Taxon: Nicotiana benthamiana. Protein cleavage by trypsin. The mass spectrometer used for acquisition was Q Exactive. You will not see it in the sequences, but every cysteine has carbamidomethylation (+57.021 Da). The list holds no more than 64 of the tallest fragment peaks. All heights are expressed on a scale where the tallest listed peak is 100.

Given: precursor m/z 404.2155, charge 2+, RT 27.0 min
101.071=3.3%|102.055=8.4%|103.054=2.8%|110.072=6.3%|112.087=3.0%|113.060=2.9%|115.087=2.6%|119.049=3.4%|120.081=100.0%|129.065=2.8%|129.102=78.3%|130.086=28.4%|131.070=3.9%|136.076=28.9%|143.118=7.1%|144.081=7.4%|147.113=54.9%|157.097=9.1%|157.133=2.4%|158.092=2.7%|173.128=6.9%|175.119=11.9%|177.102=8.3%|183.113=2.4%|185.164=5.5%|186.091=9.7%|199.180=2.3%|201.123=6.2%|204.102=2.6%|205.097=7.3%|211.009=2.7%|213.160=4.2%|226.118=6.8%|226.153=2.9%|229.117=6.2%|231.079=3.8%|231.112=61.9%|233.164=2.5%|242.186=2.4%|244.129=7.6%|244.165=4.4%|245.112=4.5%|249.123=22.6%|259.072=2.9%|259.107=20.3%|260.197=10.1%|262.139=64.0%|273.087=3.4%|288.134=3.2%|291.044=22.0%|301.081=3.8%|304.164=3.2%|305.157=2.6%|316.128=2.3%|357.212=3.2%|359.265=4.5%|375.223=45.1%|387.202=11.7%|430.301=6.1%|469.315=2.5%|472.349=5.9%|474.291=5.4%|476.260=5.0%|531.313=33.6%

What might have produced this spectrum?
EFGVIDK
Confidence: 0.99

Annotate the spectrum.
147.113 y1; 262.139 y2; 375.223 y3; 474.291 y4; 531.313 y5; 129.102 y1-18; 130.086 y1-17; 244.129 y2-18; 245.112 y2-17; 357.212 y3-18; 259.107 b2-18; 316.128 b3-18; 102.055 a1; 249.123 a2; 157.097 internal-GV; 177.102 internal-FG-28; 185.164 internal-VI-28; 201.123 internal-ID-28; 205.097 internal-FG; 213.160 internal-VI; 229.117 internal-ID; 304.164 internal-FGV; 120.081 immonium F

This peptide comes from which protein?
ATP-dependent Clp protease proteolytic subunit (LOC104231207, A0A1U7X7K8, Nicotiana sylvestris), residues 287 to 293 (not unique: other genes encoding it, 2).

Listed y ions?
y1, y2, y3, y4 and y5.